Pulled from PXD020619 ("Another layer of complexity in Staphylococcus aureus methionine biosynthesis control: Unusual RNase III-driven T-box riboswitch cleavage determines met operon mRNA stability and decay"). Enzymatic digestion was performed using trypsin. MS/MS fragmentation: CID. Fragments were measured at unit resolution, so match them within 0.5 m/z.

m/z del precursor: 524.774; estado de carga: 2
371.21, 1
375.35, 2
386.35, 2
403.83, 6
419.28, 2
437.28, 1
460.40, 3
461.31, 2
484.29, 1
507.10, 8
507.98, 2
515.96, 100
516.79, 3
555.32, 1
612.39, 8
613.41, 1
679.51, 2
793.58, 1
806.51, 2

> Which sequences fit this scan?
  EIGHGALGER[Label:13C(6)15N(4)] (very strong)

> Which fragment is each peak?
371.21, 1 y_3
375.35, 2 y_7(2+)
386.35, 2 none
403.83, 6 y_8(2+)
419.28, 2 b_4-H2O
437.28, 1 b_4
460.40, 3 y_9(2+)
461.31, 2 none
484.29, 1 y_4
507.10, 8 none
507.98, 2 none
515.96, 100 precursor-H2O(2+)
516.79, 3 none
555.32, 1 none
612.39, 8 y_6
613.41, 1 y_6 13C
679.51, 2 none
793.58, 1 none
806.51, 2 y_8

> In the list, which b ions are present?
b4.